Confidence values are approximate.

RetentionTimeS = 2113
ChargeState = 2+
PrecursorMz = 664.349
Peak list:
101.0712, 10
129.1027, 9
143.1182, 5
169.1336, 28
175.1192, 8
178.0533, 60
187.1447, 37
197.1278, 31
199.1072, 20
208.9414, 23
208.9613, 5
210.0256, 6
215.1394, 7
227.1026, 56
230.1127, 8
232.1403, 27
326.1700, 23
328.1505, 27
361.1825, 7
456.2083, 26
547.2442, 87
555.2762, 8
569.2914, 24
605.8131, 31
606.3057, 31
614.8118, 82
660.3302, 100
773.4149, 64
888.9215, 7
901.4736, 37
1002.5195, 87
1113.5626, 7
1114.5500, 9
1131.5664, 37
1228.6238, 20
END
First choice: VPETQILGEEGR, probability 99%
Modifications: none
Molecular formula: C56H94N16O21
Monoisotopic mass: 1326.6779 Da
Share of listed intensity explained: 78%
Protein match: Medium-chain specific acyl-CoA dehydrogenase, mitochondrial (RAM_43140, A0A9R0P6H4)
Protein positions: 219-230
Protein's organism: Amycolatopsis mediterranei
Fragment matches: 175.1192 y1, 232.1403 y2, 361.1825 y3, 547.2442 y5, 660.3302 y6, 773.4149 y7, 901.4736 y8, 1002.5195 y9, 1131.5664 y10, 1228.6238 y11, 614.8118 y11++, 197.1278 b2, 326.1700 b3, 555.2762 b5, 1113.5626 y10-H2O, 169.1336 a2, 199.1072 internal PE-CO, 227.1026 internal PE, 230.1127 internal TQ, 328.1505 internal PET, 456.2083 internal PETQ, 569.2914 internal PETQI, 101.0712 imm Q

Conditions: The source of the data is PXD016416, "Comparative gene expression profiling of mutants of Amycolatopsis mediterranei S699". In terms of species, the sample is from Amycolatopsis mediterranei S699. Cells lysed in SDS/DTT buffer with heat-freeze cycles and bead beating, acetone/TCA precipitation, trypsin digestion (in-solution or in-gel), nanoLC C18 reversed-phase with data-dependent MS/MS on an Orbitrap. Conditions of this sample: material: cells. The enzyme used for digestion was trypsin. These spectra were measured on Q Exactive.